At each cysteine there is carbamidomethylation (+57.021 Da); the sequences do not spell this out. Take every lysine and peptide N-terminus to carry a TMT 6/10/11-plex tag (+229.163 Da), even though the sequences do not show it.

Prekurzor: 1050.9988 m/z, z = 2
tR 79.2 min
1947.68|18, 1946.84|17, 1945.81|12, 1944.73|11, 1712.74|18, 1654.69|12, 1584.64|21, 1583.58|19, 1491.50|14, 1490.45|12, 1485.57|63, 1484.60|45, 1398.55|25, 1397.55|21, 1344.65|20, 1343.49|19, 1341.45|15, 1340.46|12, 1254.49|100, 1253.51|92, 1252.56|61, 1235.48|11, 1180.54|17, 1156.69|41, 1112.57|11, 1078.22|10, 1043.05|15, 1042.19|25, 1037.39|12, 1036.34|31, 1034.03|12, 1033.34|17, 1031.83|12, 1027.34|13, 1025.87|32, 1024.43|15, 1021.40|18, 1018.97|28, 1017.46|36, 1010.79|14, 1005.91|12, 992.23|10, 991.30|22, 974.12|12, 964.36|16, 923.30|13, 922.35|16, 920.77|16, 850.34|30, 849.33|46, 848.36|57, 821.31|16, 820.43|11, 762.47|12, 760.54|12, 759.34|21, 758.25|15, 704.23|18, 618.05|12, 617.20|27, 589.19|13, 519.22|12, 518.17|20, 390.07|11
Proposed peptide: no reliable match

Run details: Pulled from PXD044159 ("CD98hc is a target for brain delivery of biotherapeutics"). Sampled organism(s): Homo sapiens. The protease used was trypsin. The spectra come from Orbitrap Fusion, and fragmentation was by CID. Fragment tolerance: 0.5 m/z.